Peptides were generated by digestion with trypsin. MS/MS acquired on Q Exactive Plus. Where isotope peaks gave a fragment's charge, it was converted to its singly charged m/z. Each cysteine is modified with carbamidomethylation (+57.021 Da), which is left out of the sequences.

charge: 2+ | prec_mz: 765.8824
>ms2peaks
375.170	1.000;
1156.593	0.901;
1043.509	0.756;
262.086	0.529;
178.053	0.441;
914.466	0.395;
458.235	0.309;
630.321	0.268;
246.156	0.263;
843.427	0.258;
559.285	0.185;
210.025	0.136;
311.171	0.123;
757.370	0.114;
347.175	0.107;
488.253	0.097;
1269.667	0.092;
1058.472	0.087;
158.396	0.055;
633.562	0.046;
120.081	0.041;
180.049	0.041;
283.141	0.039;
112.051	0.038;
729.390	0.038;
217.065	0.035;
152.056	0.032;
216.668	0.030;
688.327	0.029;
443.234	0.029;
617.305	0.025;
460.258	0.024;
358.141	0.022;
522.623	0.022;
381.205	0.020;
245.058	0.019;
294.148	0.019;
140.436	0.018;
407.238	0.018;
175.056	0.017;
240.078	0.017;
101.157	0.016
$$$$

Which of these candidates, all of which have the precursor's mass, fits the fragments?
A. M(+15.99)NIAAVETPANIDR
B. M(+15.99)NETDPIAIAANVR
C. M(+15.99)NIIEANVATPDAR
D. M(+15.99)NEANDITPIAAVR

Choose C, M(+15.99)NIIEANVATPDAR. Match counts for b and y ions: 5 for A, 2 for B, 14 for C and 2 for D.

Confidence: very strong
What each peak is:
246.156: y2
458.235: y4
559.285: y5
630.321: y6
729.390: y7
843.427: y8
914.466: y9
1043.509: y10
1156.593: y11
1269.667: y12
262.086: b2
375.170: b3
488.253: b4
688.327: b6
245.058: b2-17
311.171: b3-64
358.141: b3-17
347.175: a3
460.258: a4
757.370: prec-17^2